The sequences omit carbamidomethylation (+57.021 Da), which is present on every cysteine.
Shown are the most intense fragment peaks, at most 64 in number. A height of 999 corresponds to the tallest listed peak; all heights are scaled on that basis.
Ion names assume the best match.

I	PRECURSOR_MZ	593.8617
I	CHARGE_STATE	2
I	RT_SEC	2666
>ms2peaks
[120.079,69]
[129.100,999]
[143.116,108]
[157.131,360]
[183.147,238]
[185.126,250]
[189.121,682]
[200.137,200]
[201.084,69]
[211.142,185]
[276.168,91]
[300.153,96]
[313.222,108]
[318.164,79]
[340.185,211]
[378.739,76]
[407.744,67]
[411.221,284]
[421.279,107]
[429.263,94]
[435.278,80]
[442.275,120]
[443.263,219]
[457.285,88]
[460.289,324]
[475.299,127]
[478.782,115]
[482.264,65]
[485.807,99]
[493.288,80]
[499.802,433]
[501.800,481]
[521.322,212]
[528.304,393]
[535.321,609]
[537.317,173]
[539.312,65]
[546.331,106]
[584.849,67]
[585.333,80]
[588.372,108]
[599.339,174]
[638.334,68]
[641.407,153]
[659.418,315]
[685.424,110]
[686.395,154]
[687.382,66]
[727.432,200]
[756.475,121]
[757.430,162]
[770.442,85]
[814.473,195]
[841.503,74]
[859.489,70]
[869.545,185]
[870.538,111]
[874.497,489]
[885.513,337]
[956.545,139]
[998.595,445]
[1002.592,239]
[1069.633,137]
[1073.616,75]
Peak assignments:
y2: 189.121
b10(2+): 535.321
y8: 874.497
y9(2+): 501.800
b9: 998.595
b9(2+): 499.802
y5: 528.304
a2: 157.131
b4: 460.289
b6: 659.418
int APLE: 411.221
b2: 185.126
y9: 1002.592
int PL-CO: 183.147
b4-NH3: 443.263
int PLE: 340.185
y7: 727.432
int AK: 200.137
int PL: 211.142
b8: 869.545
y6: 599.339
y10(2+): 537.317
b6-H2O: 641.407
b10: 1069.633
int AKFK: 475.299
b7: 756.475
b4-H2O: 442.275
b3: 313.222
y3-H2O: 300.153
int KF: 276.168
b8(2+): 435.278
y9-NH3(2+): 493.288
y3: 318.164
b7(2+): 378.739
y10: 1073.616
int EA: 201.084
Imm-F: 120.079
precursor-H2O(2+): 584.849
First choice: LAKFKAPLEAV
P(correct): 0.99
Chemical formula: C57H95N13O14
Monoisotopic mass: 1185.7121 Da
Bonds covered: 10 of 10
Source protein: Secretoglobin family 1D member 1 (SCGB1D1, O95968)
Residues: 46-56
Species: Homo sapiens

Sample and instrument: Sample source (organism): Homo sapiens. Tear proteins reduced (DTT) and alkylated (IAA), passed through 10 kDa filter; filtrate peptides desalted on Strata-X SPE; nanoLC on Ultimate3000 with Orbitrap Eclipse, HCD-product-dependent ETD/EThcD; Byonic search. Experimental condition: material: tear fluid; extract: endogenous peptides (10 kDa filtrate). Peptides analyzed as is, no protease digest. Spectra were acquired by HCD fragmentation; the instrument was Orbitrap Eclipse.